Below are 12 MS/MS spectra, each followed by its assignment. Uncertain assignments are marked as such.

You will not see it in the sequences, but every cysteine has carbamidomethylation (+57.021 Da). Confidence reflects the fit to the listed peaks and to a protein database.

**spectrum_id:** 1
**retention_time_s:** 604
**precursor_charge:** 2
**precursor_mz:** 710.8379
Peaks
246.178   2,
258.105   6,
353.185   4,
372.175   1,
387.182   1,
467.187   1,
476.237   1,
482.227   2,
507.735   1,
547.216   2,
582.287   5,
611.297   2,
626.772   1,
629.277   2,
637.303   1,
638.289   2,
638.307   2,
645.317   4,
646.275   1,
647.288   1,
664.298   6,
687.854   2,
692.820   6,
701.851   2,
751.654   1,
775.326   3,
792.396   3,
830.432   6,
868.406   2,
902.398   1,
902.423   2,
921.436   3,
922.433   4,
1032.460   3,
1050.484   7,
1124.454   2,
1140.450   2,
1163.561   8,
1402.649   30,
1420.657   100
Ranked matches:
1. EQLEEKECEVK (prob. 99%)
Chemical formula: C58H97N15O24S
Monoisotopic mass: 1419.6552 Da
Precursor error: +4.3 ppm
Cleavages seen: 6 of 10
Protein: Liprin-beta-1 (Ppfibp1, Q8C8U0)
Neutral mass: 1419.661 Da
Peak labels:
m/z 1420.657: p
m/z 1163.561: y(9)
m/z 1050.484: y(8)
m/z 258.105: b(2)
m/z 664.298: y(5)
m/z 582.287: y(9)(2+)
m/z 353.185: b(3)-H2O
m/z 921.436: y(7)
m/z 1032.460: y(8)-H2O
m/z 792.396: y(6)
m/z 482.227: b(4)-H2O
m/z 547.216: internal-EKEC
m/z 868.406: b(7)-H2O
m/z 629.277: b(5)
m/z 246.178: y(2)
m/z 646.275: y(5)-H2O
m/z 372.175: internal-LEE
m/z 637.303: y(10)-H2O(2+)

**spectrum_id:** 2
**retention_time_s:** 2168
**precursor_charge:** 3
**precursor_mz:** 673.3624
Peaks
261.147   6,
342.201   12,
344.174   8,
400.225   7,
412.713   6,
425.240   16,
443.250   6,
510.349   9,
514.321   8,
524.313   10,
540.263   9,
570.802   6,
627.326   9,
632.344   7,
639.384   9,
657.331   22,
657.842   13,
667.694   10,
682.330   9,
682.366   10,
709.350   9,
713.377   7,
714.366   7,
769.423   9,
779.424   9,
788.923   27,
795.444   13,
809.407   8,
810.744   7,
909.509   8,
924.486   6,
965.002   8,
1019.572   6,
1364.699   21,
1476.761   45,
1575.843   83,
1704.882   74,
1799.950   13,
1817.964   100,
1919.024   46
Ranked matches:
1. VTLEVIDTEHLEELLHK (prob. 90%)
Chemical formula: C90H148N22O30
Monoisotopic mass: 2017.0732 Da
Precursor error: -3.9 ppm
Cleavages seen: 6 of 16
Protein: Semaphorin-3A (Sema3a, O08665)
Neutral mass: 2017.065 Da
Peak labels:
m/z 1817.964: y(15)
m/z 1575.843: y(13)
m/z 1704.882: y(14)
m/z 1919.024: y(16)
m/z 1476.761: y(12)
m/z 425.240: b(4)-H2O
m/z 1799.950: y(15)-H2O
m/z 342.201: internal-LEV
m/z 524.313: b(5)-H2O
m/z 667.694: p-NH3(3+)
m/z 779.424: y(13)-H2O(2+)
m/z 639.384: y(5)
m/z 443.250: b(4)

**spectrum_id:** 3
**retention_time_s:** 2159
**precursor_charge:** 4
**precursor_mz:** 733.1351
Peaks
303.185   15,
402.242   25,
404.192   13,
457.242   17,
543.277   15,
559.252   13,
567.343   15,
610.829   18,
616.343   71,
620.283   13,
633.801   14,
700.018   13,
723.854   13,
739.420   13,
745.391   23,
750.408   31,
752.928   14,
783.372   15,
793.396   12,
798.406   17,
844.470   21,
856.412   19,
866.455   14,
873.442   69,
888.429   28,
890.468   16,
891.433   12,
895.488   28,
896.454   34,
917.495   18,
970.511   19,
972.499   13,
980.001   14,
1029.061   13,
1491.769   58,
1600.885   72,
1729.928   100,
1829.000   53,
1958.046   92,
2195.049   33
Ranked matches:
1. AELQASDHRPVLAIVEVEVQEVDVGAR (prob. 90%)
Chemical formula: C126H209N37O43
Monoisotopic mass: 2928.5305 Da
Precursor error: -6.5 ppm
Cleavages seen: 8 of 26
Protein: Synaptojanin-2 (Synj2, Q9D2G5)
Neutral mass: 2928.511 Da
Peak labels:
m/z 1729.928: b(16)
m/z 1958.046: b(18)
m/z 1600.885: b(15)
m/z 616.343: y(6)
m/z 873.442: y(8)
m/z 1829.000: b(17)
m/z 402.242: y(4)
m/z 745.391: y(7)
m/z 856.412: y(8)-NH3
m/z 970.511: b(18)-H2O(2+)
m/z 798.406: y(15)-NH3(2+)
m/z 972.499: y(9)
m/z 1029.061: b(19)(2+)

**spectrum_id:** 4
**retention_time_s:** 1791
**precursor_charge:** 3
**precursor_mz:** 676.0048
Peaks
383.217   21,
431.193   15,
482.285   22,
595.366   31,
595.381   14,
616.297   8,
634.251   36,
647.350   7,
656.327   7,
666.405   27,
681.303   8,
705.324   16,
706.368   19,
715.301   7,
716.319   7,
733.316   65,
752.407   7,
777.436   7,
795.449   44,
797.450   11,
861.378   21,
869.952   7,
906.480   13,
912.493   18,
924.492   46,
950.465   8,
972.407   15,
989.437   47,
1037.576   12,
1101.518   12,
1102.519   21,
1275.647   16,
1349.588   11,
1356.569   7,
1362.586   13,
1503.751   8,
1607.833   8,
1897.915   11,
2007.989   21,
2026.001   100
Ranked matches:
1. KCESEVQQLEEALVHAR (prob. 99%)
Chemical formula: C84H140N26O30S
Monoisotopic mass: 2024.9949 Da
Precursor error: -1.2 ppm
Cleavages seen: 11 of 16
Protein: Cingulin-like protein 1 (Cgnl1, Q6AW69)
Neutral mass: 2024.993 Da
Peak labels:
m/z 2026.001: p
m/z 733.316: b(6)
m/z 989.437: b(8)
m/z 924.492: y(8)
m/z 795.449: y(7)
m/z 634.251: b(5)
m/z 595.366: y(5)
m/z 666.405: y(6)
m/z 482.285: y(4)
m/z 861.378: b(7)
m/z 1102.519: b(9)
m/z 383.217: y(3)
m/z 705.324: a(6)
m/z 972.407: b(8)-NH3
m/z 431.193: b(7)(2+)
m/z 906.480: y(8)-H2O
m/z 1037.576: y(9)
m/z 1897.915: y(16)
m/z 777.436: y(7)-H2O
m/z 647.350: y(11)(2+)
m/z 752.407: y(13)-H2O(2+)
m/z 716.319: b(12)(2+)

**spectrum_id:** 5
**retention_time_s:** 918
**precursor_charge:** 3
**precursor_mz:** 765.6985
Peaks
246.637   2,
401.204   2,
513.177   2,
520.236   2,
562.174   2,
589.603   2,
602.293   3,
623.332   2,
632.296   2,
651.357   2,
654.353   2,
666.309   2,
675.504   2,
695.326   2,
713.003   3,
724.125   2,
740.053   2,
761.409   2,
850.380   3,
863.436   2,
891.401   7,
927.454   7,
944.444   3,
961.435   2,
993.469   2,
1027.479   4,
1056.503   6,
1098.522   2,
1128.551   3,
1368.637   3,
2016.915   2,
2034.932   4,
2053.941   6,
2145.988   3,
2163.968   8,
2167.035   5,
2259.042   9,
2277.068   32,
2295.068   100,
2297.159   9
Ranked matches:
1. ELGTLHTEETQEGSQKHEEL (prob. 90%)
Chemical formula: C95H151N27O39
Monoisotopic mass: 2294.0662 Da
Precursor error: +3.2 ppm
Cleavages seen: 7 of 19
Protein: UDP-glucose:glycoprotein glucosyltransferase 1 (Uggt1, Q6P5E4)
Neutral mass: 2294.074 Da
Peak labels:
m/z 2295.068: p
m/z 2163.968: b(19)
m/z 927.454: y(8)
m/z 891.401: y(15)(2+)
m/z 1056.503: y(9)
m/z 2034.932: b(18)
m/z 1368.637: b(12)
m/z 2145.988: b(19)-H2O
m/z 944.444: b(17)-H2O(2+)
m/z 2016.915: b(18)-H2O
m/z 863.436: b(8)-H2O
m/z 401.204: b(4)
m/z 651.357: b(6)
m/z 520.236: y(9)-NH3(2+)

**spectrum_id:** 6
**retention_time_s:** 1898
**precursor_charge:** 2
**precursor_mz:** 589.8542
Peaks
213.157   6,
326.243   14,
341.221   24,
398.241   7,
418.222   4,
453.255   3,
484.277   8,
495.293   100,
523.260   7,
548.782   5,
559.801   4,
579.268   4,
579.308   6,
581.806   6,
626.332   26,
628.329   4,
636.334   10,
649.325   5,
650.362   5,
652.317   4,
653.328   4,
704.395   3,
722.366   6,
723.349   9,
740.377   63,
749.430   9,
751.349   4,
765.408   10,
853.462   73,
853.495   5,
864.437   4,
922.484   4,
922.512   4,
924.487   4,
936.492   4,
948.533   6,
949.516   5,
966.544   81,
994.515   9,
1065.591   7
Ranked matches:
1. LVLLNMPGPPK (prob. 99%)
Chemical formula: C55H95N13O13S
Monoisotopic mass: 1177.6893 Da
Precursor error: +3.9 ppm
Cleavages seen: 7 of 10
Neutral mass: 1177.694 Da
Peak labels:
m/z 495.293: y(5)
m/z 966.544: y(9)
m/z 853.462: y(8)
m/z 740.377: y(7)
m/z 626.332: y(6)
m/z 341.221: y(3)
m/z 326.243: b(3)
m/z 723.349: y(7)-NH3
m/z 398.241: y(4)
m/z 213.157: b(2)
m/z 949.516: y(9)-NH3

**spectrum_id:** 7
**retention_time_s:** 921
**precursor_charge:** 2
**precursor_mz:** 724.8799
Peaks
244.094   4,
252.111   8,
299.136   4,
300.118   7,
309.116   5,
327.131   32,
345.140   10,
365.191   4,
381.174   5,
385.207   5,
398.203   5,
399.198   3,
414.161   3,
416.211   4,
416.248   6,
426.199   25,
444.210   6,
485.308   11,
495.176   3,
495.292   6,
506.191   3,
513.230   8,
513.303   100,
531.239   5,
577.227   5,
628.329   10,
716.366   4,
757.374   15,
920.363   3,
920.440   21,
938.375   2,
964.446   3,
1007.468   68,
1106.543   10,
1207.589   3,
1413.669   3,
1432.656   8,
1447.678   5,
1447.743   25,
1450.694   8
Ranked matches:
1. NHILAGNEDPQLK (prob. 90%)
Chemical formula: C62H101N19O21
Monoisotopic mass: 1447.7419 Da
Precursor error: +2.3 ppm
Cleavages seen: 3 of 12
Protein: GATOR2 complex protein MIOS (Mios, Q8VE19)
Neutral mass: 1447.745 Da
Peak labels:
m/z 485.308: y(4)
m/z 252.111: b(2)
m/z 416.211: b(8)-H2O(2+)
m/z 716.366: p-NH3(2+)
m/z 365.191: b(3)
m/z 964.446: b(9)

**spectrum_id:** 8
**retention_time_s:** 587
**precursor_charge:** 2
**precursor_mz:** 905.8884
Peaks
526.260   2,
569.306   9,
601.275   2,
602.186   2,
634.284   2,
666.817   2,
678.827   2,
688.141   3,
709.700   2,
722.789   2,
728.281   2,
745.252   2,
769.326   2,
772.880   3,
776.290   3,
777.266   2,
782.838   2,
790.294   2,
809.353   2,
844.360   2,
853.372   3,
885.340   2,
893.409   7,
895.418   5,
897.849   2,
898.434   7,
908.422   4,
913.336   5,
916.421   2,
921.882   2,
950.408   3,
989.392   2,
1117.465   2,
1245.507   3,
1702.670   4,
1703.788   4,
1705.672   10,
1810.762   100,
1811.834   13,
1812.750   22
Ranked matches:
1. SACCEPAHPDGTAGPGAR (prob. 60%)
Neutral mass: 1809.762 Da
Peak labels:
m/z 1810.762: p
m/z 898.434: y(10)
m/z 913.336: b(8)
m/z 853.372: y(17)-H2O(2+)
m/z 885.340: a(8)
m/z 666.817: y(14)(2+)

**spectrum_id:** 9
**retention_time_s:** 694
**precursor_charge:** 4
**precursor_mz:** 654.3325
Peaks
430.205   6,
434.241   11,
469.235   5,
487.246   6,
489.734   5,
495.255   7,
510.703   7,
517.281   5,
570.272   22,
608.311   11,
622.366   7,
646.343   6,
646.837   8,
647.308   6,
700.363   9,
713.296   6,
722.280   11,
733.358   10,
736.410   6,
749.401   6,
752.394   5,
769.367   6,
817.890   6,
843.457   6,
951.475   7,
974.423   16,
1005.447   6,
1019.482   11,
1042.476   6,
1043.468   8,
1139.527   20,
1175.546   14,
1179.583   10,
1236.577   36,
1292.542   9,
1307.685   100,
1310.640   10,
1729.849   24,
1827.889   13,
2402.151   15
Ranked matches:
1. VLGQSSSKPPPAATGPPPSNHCATQK (prob. 90%)
Chemical formula: C111H180N34O37S
Monoisotopic mass: 2613.2969 Da
Precursor error: +1.5 ppm
Cleavages seen: 7 of 25
Protein: Activity-dependent neuroprotector homeobox protein (Adnp, Q9Z103)
Neutral mass: 2613.301 Da
Peak labels:
m/z 1236.577: y(11)
m/z 570.272: y(10)(2+)
m/z 1139.527: y(10)
m/z 2402.151: y(24)
m/z 1827.889: y(18)
m/z 434.241: internal-PPPAA
m/z 733.358: y(14)(2+)
m/z 495.255: internal-PPAATG
m/z 647.308: y(12)(2+)
m/z 1042.476: y(9)

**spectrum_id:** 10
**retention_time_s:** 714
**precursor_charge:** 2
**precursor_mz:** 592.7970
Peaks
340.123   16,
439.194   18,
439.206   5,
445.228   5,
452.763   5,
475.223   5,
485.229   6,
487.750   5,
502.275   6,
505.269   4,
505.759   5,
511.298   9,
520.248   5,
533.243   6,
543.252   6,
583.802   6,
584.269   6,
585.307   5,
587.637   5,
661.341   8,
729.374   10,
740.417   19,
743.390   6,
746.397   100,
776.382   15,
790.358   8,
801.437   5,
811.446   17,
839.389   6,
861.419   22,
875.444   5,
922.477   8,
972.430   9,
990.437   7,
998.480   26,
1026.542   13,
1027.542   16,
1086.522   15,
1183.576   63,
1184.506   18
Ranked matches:
1. VSHDPFAQQR (prob. 99%)
Chemical formula: C51H77N17O16
Monoisotopic mass: 1183.5734 Da
Precursor error: +5.1 ppm
Cleavages seen: 5 of 9
Protein: Receptor-interacting serine/threonine-protein kinase 1 (Ripk1, Q60855)
Neutral mass: 1183.579 Da
Peak labels:
m/z 746.397: y(6)
m/z 998.480: y(8)
m/z 861.419: y(7)
m/z 439.194: b(4)
m/z 340.123: internal-SHD
m/z 729.374: y(6)-NH3
m/z 543.252: y(9)(2+)
m/z 584.269: p-NH3(2+)
m/z 502.275: y(4)

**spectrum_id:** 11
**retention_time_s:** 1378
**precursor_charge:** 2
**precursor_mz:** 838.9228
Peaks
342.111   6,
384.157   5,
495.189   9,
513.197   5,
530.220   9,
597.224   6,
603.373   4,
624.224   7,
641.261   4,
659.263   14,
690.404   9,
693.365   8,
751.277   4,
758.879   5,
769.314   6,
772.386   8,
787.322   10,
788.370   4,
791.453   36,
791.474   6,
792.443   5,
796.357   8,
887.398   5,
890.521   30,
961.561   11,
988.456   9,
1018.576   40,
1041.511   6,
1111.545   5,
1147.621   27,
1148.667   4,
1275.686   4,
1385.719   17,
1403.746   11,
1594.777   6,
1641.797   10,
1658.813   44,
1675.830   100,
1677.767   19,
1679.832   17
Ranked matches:
1. DGTQQEGAVTSTELLK (prob. 99%)
Chemical formula: C69H117N19O29
Monoisotopic mass: 1675.8265 Da
Precursor error: +2.7 ppm
Cleavages seen: 9 of 15
Protein: Kin of IRRE-like protein 1 (Kirrel1, Q80W68)
Neutral mass: 1675.831 Da
Peak labels:
m/z 1018.576: y(10)
m/z 791.453: y(7)
m/z 890.521: y(8)
m/z 1147.621: y(11)
m/z 1385.719: y(13)-H2O
m/z 659.263: b(6)
m/z 1403.746: y(13)
m/z 961.561: y(9)
m/z 787.322: b(8)
m/z 690.404: y(6)
m/z 530.220: b(5)
m/z 693.365: y(13)-H2O(2+)
m/z 769.314: b(8)-H2O
m/z 384.157: b(4)-H2O
m/z 513.197: b(5)-NH3
m/z 1275.686: y(12)
m/z 641.261: b(6)-H2O
m/z 603.373: y(5)

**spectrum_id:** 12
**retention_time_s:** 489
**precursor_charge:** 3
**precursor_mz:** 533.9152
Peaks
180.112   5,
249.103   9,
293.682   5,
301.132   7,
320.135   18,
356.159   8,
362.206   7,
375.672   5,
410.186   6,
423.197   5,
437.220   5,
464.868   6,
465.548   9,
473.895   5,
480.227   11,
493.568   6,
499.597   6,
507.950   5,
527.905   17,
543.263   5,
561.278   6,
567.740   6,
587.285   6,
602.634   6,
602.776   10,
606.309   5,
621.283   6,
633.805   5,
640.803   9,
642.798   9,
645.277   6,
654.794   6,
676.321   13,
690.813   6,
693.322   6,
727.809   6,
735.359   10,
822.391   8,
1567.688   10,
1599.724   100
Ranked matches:
1. [Gln->pyro-Glu]-QHAFSSHSTGSQSQK (prob. 90%)
Chemical formula: C66H98N22O25
Monoisotopic mass: 1598.7073 Da
Precursor error: +10.3 ppm
Cleavages seen: 6 of 14
Protein: OTU domain-containing protein 4 (Otud4, B2RRE7)
Neutral mass: 1598.724 Da
Peak labels:
m/z 1599.724: p
m/z 320.135: b(3)
m/z 527.905: p-H2O(3+)
m/z 676.321: y(13)(2+)
m/z 480.227: y(9)(2+)
m/z 735.359: y(7)
m/z 249.103: b(2)
m/z 640.803: y(12)(2+)
m/z 822.391: y(8)
m/z 362.206: y(3)

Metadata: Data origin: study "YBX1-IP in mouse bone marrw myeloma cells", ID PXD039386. The sample material stems from Mus musculus. Sample details: material: bone marrow myeloma cells; treatment: immunoprecipitation with anti-YBX1 antibody; extract: YBX1 immunoprecipitate, in-gel trypsin digest. The protease used was trypsin. Data were collected with CID fragmentation on Q Exactive HF.